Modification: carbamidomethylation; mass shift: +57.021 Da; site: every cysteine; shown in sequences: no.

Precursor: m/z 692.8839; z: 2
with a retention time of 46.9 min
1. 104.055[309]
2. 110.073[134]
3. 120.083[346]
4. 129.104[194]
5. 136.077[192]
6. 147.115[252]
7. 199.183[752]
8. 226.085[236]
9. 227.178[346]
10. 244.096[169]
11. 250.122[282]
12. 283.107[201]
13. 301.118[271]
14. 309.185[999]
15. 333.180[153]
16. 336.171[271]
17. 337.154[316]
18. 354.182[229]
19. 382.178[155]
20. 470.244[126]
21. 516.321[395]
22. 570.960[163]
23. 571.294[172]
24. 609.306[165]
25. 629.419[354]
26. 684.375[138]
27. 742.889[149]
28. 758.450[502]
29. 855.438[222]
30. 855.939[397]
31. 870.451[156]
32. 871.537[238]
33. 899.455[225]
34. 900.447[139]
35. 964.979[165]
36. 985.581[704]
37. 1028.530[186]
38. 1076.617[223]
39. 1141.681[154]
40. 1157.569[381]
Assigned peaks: {"129.104": "y1-H2O", "147.115": "y1", "226.085": "b2-H2O", "244.096": "b2", "283.107": "b3-H2O", "301.118": "b3", "382.178": "b4-H2O", "516.321": "y5", "609.306": "b6-H2O", "684.375": "precursor-NH3²⁺", "758.450": "y7", "871.537": "y8", "985.581": "y9", "1141.681": "y11"}
Sequence: ENGVNLELGAQIK (99%)
Chemical formula: C59H101N17O21 | Calculated monoisotopic mass: 1383.7358 Da | Mass error: +12.6 ppm | Source protein: FAD-dependent oxidoreductase (RAK27_10280, A0AAW9K4C9) | Residues: 203-215 | Precursor neutral mass: 1383.753 Da | Residues whose order the peaks leave open: E1-N2, E7-L8, G9-I12

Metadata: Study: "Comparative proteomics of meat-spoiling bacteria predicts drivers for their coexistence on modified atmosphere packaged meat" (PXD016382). Sample conditions: material: bacterial cells; medium: meat simulation medium; time: exponential growth phase. Proteins were proteolysed with trypsin. MS instrument: Q Exactive HF-X | fragmentation: HCD.